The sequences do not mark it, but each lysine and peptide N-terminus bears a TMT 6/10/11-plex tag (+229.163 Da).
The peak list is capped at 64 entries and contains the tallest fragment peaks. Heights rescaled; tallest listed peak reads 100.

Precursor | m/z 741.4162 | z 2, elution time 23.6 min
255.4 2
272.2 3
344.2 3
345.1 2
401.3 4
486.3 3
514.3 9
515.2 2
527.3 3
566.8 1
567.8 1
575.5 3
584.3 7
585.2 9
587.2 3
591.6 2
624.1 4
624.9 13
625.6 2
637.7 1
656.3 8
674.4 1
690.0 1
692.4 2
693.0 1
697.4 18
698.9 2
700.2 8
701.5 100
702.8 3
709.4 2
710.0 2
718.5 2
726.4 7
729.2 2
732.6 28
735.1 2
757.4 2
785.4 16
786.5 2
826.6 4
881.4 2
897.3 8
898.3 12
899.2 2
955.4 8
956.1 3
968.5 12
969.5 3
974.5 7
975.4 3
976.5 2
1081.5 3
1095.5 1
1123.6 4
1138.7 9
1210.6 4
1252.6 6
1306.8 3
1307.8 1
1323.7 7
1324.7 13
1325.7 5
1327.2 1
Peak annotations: 272.2 y(2) | 527.3 y(5) | 584.3 y(6) | 697.4 y(7) | 897.3 y(9) | 968.5 y(10) | 1081.5 y(11) | 1138.7 y(12) | 344.2 b(1) | 401.3 b(2) | 514.3 b(3) | 585.2 b(4) | 656.3 b(5) | 785.4 b(6) | 898.3 b(7) | 955.4 b(8) | 1123.6 b(10) | 1210.6 b(11) | 486.3 a(3) | 732.6 parent-H2O++ | 515.2 b(3) iso1 | 786.5 b(6) iso1 | 899.2 b(7) iso1 | 969.5 y(10) iso1
Call: NGLAAELGPASPR - confident, 99%
PTMs: only the fixed ones; Calculated mass: 1480.8201 Da; Cleavages seen: 10 of 12; Protein's organism: Homo sapiens; Observed mass: 1480.818 Da

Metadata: The analysed material came from Homo sapiens. The sample: material: nuclear lysate; extract: streptavidin enrichment of biotin-tagged chromatin proteins. Proteins were subjected to digestion with trypsin. Mass spectrometer: LTQ Orbitrap. Fragmentation method: CID. Fragments were measured at unit resolution, so match them within 0.5 m/z.